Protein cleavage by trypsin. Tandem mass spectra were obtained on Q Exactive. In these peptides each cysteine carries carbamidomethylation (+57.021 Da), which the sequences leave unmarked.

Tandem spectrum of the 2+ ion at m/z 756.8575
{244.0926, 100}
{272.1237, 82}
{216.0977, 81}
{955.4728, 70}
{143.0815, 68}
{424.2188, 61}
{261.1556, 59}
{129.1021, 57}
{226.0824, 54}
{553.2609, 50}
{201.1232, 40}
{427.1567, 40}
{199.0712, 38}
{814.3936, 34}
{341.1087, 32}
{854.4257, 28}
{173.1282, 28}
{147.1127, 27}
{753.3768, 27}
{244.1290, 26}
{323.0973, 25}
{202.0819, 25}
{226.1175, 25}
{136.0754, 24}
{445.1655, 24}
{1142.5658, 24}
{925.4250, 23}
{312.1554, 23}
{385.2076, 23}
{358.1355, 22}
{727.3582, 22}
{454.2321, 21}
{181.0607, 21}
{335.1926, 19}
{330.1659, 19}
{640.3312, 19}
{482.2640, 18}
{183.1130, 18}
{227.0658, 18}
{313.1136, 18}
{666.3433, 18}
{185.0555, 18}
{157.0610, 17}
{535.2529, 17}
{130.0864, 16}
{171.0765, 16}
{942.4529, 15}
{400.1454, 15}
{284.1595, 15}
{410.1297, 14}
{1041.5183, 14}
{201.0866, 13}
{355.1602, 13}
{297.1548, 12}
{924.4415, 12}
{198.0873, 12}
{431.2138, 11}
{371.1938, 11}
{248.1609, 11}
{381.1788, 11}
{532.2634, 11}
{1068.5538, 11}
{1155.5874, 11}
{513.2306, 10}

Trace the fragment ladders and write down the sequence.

The precursor at m/z 756.8575 with charge 2+ has a neutral mass of 1511.700 Da.

y ladder from the C-terminus, baseline water + proton = 19.018:
y1 147.1127: +128.0949 = K
y2 261.1556: +114.0429 = N
y3 424.2188: +163.0632 = Y
y4 553.2609: +129.0421 = E
y5 666.3433: +113.0824 = L/I
y6 753.3768: +87.0335 = S
y7 854.4257: +101.0489 = T
y8 955.4728: +101.0471 = T
y9 1068.5538: +113.0810 = L/I
y10 1155.5874: +87.0336 = S
MH+ minus the last y ion: 357.12 = a gap of unknown composition

b series, reading in from the N-terminus, initial value a proton (1.007):
b2 244.0926: +243.0853 = a gap that could be D + Q, or E + N, or G + W
b3 358.1355: +114.0429 = N
b4 445.1655: +87.0300 = S

These singly charged ions give only part of the sequence: <gap 243.0853>NSLTTSLEYNK. Any L could be I.

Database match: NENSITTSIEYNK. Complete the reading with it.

- NE: calculated 243.086, observed 243.0853
The peptide's calculated mass is 1511.710 Da.

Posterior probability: 0.90
Peak assignments: 244.0926 (b2), 216.0977 (a2), 955.4728 (y8), 424.2188 (y3), 261.1556 (y2), 129.1021 (y1-H2O), 226.0824 (b2-H2O), 553.2609 (y4), 201.1232 (internal SI), 427.1567 (b4-H2O), 341.1087 (b3-NH3), 854.4257 (y7), 173.1282 (internal SI-CO), 147.1127 (y1), 753.3768 (y6), 244.1290 (y2-NH3), 202.0819 (internal NS), 136.0754 (imm(Y)), 445.1655 (b4), 312.1554 (internal SIE-H2O), 358.1355 (b3), 330.1659 (internal SIE), 183.1130 (internal SI-H2O), 227.0658 (b2-NH3), 666.3433 (y5), 535.2529 (y4-H2O), 130.0864 (y1-NH3), 942.4529 (b9-H2O), 431.2138 (internal TSIE), 1068.5538 (y9), 1155.5874 (y10)